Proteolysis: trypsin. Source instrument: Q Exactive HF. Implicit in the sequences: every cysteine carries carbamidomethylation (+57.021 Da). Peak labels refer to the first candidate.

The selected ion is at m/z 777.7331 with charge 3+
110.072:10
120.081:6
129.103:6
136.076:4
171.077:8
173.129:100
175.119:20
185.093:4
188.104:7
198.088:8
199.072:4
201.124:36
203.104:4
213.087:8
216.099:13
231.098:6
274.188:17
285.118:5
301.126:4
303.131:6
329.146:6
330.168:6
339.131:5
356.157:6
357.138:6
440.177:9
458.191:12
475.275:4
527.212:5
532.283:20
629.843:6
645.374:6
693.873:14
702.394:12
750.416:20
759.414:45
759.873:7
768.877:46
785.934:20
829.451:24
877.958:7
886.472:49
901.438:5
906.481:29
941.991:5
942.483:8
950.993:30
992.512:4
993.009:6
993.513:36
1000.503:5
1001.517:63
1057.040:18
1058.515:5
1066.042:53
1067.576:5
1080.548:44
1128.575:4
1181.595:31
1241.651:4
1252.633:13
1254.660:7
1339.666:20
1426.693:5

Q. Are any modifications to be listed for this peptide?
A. No.

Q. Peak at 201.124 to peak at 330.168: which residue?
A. A gap of 129.044 fits glutamate (E), residue mass 129.043.

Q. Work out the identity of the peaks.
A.
a2: 173.129
y17 2+: 1001.517
y18 2+: 1066.042
y15 2+: 886.472
b2: 201.124
y16 2+: 950.993
y14 2+: 829.451
y12 2+: 750.416
y13 2+: 785.934
y1: 175.119
y18-H2O 2+: 1057.040
y2: 274.188
y11 2+: 693.873
internal ET-H2O: 213.087
y16-NH3 2+: 942.483
y15-NH3 2+: 877.958
y17-NH3 2+: 993.009
b3: 330.168
y10 2+: 629.843
internal ET: 231.098
y16-H2O 2+: 941.991
y7-NH3: 901.438
y8-NH3: 1000.503
y10-NH3: 1241.651
y17-H2O 2+: 992.512
y9-NH3: 1128.575
internal ET-CO: 203.104

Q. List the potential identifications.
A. SLETENSALQLQVTEREEVR 99%

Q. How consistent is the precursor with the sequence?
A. Theory gives m/z 777.7311; the error is then +2.6 ppm.

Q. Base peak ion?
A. m/z 173.129 is assigned as a2, that is, the first 2 residues (SL), charge 1+, minus CO.